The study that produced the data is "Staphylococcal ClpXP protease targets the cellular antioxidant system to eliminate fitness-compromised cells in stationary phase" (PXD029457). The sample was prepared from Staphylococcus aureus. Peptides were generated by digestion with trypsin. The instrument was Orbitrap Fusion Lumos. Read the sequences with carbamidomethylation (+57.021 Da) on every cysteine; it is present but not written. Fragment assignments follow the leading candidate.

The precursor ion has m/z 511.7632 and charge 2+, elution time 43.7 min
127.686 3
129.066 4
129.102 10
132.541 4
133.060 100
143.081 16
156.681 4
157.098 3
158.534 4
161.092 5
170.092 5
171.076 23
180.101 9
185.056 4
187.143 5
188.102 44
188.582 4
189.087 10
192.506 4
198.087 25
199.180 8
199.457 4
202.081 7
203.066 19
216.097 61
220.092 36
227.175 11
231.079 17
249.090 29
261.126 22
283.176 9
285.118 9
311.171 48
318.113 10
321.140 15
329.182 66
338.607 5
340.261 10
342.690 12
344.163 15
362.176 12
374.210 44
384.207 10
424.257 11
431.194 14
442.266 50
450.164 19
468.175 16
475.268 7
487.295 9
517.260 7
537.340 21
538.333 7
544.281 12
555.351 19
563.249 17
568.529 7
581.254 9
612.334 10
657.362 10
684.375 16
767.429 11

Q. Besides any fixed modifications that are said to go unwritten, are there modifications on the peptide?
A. Yes, specifically oxidation on M6.

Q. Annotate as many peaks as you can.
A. 133.060 is y1 +N, 220.092 is y2 +S, 321.140 is y3 +T, 468.175 is y4 +M(ox), 581.254 is y5 +I, 216.097 is b2 +NT, 329.182 is b3 +I, 442.266 is b4 +I, 555.351 is b5 +I, 202.081 is y2-H2O, 203.066 is y2-NH3, 450.164 is y4-H2O, 517.260 is y5-CH4SO, 563.249 is y5-H2O, 198.087 is b2-H2O, 311.171 is b3-H2O, 424.257 is b4-H2O, 537.340 is b5-H2O, 684.375 is b6-H2O, 188.102 is a2, 161.092 is int. TS-CO, 171.076 is int. TS-H2O, 189.087 is int. TS, 199.180 is int. II-CO, 227.175 is int. II, 231.079 is int. M(ox)T-H2O, 249.090 is int. M(ox)T, 261.126 is int. IM(ox), 340.261 is int. III, 344.163 is int. IM(ox)T-H2O, 362.176 is int. IM(ox)T, 374.210 is int. IIM(ox), 487.295 is int. IIIM(ox)

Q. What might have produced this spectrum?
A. {"NTIIIM(ox)TSN": "99%"}